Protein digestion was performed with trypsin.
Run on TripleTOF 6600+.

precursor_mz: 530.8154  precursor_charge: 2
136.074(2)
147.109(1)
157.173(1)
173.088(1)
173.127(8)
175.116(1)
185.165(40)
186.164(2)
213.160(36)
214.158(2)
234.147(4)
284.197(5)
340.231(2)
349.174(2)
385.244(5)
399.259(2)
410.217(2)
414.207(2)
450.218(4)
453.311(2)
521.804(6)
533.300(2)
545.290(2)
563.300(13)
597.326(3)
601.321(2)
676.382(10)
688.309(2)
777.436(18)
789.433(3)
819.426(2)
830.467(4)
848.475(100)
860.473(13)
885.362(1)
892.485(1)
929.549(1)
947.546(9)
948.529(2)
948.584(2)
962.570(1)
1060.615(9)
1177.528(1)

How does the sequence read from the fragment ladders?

A neutral mass of 1059.616 Da follows from the precursor at m/z 530.8154 with charge 2+.

y ions read from the C-terminal end; the starting point is water plus a proton (19.018):
y2 234.147: +215.129 = possibly K + S
y3 349.174: +115.027 = D
y4 450.218: +101.044 = T
y5 563.300: +113.082 = L/I
y6 676.382: +113.082 = L/I
y7 777.436: +101.054 = T
y8 848.475: +71.039 = A
y9 947.546: +99.071 = V
Beyond the last y ion, up to the whole peptide (MH+): 113.08 = L/I

Beginning at a proton (1.007), read the b ions from the N-terminus:
b2 213.160: +212.153 = possibly L/I + V
b3 284.197: +71.037 = A
b4 385.244: +101.047 = T

Putting the steps together: LVATLLTD<215.129>. This is not a full sequence. L is written for L/I.

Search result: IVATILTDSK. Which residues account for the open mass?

215.129: SK, 215.127 by calculation
The whole peptide comes to 1059.618 Da, against 1059.616 measured.

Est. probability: 0.99
Interpreted peaks: 185.165 is a(2), 213.160 is b(2), 234.147 is y(2), 284.197 is b(3), 349.174 is y(3), 385.244 is b(4), 399.259 is internal ATIL, 450.218 is y(4), 521.804 is prec-H2O(2+), 545.290 is y(5)-H2O, 563.300 is y(5), 676.382 is y(6), 777.436 is y(7), 830.467 is y(8)-H2O, 848.475 is y(8), 947.546 is y(9)